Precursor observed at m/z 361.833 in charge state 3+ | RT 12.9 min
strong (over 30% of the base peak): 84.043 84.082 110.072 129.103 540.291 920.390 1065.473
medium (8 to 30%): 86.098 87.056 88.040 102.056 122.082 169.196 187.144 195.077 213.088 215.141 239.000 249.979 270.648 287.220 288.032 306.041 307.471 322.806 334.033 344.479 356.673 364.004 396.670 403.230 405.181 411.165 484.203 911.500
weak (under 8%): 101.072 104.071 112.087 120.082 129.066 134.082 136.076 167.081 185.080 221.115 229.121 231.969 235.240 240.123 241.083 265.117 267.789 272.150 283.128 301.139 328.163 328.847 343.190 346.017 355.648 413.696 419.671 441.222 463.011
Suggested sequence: QENGDHREV (99%)
Molecular formula: C42H66N16O18 | Matched intensity: 38% | Bonds covered: 5 of 8 | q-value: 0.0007 | Source protein: Forkhead box protein K2 (FOXK2, Q01167) | Species: Homo sapiens | Order taken from the database: Q1-E2, R7-V9
Interpreted peaks: 84.043: Imm-E-H2O, 87.056: Imm-N, 88.040: Imm-D, 101.072: a1+, 102.056: Imm-E, 110.072: Imm-H, 112.087: Imm-R-NH3, 229.121: y2-H2O+, 241.083: b2-NH3+, 270.648: y4++, 328.163: y5++, 356.673: y6++, 403.230: y3+, 405.181: y7-NH3++, 411.165: b4-H2O+, 413.696: y7++, 540.291: y4+

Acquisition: Sample source (organism): Homo sapiens. Recorded for this sample: extract: MHC class I immunoprecipitated peptides. Take into account that no protease digestion was applied to these peptides. Data were collected on orbitrap.